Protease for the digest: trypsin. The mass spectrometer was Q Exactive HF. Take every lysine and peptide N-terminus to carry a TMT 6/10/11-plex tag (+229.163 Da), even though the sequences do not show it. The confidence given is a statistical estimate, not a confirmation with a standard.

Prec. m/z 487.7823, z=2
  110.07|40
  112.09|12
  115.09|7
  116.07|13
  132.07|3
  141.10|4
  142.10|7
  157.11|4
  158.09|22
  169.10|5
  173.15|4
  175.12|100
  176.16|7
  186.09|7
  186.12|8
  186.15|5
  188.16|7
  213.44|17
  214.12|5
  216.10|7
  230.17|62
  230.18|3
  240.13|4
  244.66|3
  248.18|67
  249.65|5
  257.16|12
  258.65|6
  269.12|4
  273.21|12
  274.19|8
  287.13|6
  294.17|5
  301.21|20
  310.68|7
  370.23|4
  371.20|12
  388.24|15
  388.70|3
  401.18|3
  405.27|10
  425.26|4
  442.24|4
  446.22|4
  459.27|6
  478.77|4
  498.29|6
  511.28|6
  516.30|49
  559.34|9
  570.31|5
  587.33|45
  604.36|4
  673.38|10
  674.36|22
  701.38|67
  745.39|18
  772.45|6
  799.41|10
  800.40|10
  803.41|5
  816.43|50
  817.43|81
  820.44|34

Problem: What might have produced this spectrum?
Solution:
1. ASQANVR, very high, 99%

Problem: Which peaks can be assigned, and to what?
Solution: 175.12 -> y1 | 274.19 -> y2 | 459.27 -> y4 | 674.36 -> y6 | 301.21 -> b1 | 388.24 -> b2 | 516.30 -> b3 | 587.33 -> b4 | 701.38 -> b5 | 157.11 -> y1-H2O | 158.09 -> y1-NH3 | 257.16 -> y2-NH3 | 371.20 -> y3-NH3 | 442.24 -> y4-NH3 | 370.23 -> b2-H2O | 498.29 -> b3-H2O | 570.31 -> b4-NH3 | 273.21 -> a1 | 559.34 -> a4 | 673.38 -> a5 | 478.77 -> precursor-H2O²⁺ | 186.09 -> internal AN | 186.12 -> internal NV-CO | 214.12 -> internal NV | 216.10 -> internal SQ | 269.12 -> internal SQA-H2O | 287.13 -> internal SQA | 401.18 -> internal SQAN | 112.09 -> imm(R-NH3) | 230.17 -> whole tag